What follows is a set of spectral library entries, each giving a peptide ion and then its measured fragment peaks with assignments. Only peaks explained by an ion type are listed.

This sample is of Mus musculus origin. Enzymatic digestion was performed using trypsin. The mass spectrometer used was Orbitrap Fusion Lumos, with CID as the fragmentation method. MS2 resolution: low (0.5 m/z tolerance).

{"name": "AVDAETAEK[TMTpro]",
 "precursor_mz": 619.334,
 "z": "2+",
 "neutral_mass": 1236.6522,
 "peaks": [[286.1, 41, "b3"], [357.0, 51, "b4"], [441.1, 30, "y5++"], [451.2, 642, "y1"], [476.7, 46, "y6++"], [486.1, 207, "b5"], [534.3, 55, "y7++"], [562.2, 30, "y2-H2O"], [569.2, 61, "b6-H2O"], [580.3, 999, "y2"], [581.2, 25, "y2 isotope"], [587.3, 324, "b6"], [610.3, 722, "precursor-H2O++"], [640.2, 264, "b7-H2O"], [651.3, 361, "y3"], [658.3, 452, "b7"], [659.2, 21, "b7 isotope"], [752.4, 453, "y4"], [753.5, 23, "y4 isotope"], [769.3, 91, "b8-H2O"], [787.4, 376, "b8"], [881.4, 100, "y5"], [882.3, 16, "y5 isotope"]]}
How sure: firm, 99%

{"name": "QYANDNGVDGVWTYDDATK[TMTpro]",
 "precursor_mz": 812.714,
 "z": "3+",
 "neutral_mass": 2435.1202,
 "peaks": [[451.2, 865, "y1"], [452.1, 124, "y1 isotope"], [552.3, 999, "y2"], [553.3, 223, "y2 isotope"], [559.4, 241, "y7++"], [623.3, 119, "y3"], [652.3, 801, "y8++"], [710.8, 126, "b13++"], [730.5, 120, "y10++"], [738.4, 108, "y4"], [778.9, 178, "y11-H2O++"], [783.7, 560, "b14-H2O++ or b14-NH3++"], [787.8, 213, "y11++"], [835.4, 155, "y5-H2O"], [845.2, 137, "b8-NH3"], [853.4, 513, "y5"], [862.3, 165, "b8"], [863.4, 105, "b8 isotope"], [943.0, 953, "b17++"], [993.6, 589, "b18++"], [1037.5, 105, "y16++"], [1319.5, 148, "b12"], [1420.6, 69, "b13"]]}
How sure: firm, 99%

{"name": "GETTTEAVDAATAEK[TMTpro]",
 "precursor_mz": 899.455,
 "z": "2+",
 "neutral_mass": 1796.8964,
 "peaks": [[451.3, 424, "y1"], [562.3, 90, "y2-H2O"], [580.3, 999, "y2"], [651.3, 657, "y3"], [672.3, 86, "b7-H2O"], [690.2, 66, "b7"], [734.5, 48, "y4-H2O"], [752.4, 942, "y4"], [753.4, 197, "y4 isotope"], [755.9, 44, "y12++"], [771.3, 263, "b8-H2O"], [789.3, 211, "b8"], [823.5, 566, "y5"], [824.5, 40, "y5 isotope"], [876.5, 152, "y6-H2O"], [890.4, 520, "precursor-H2O++"], [904.3, 50, "b9"], [957.4, 122, "b10-H2O"], [975.5, 178, "b10"], [991.6, 120, "y7-H2O"], [1009.6, 870, "y7"], [1046.5, 424, "b11"], [1108.6, 205, "y8"], [1129.5, 210, "b12-H2O"], [1147.4, 293, "b12"], [1148.4, 54, "b12 isotope"], [1179.6, 288, "y9"], [1200.6, 471, "b13-H2O"], [1218.6, 276, "b13"], [1308.7, 105, "y10"], [1329.6, 152, "b14-H2O"], [1347.6, 209, "b14"]]}
How sure: firm, 99%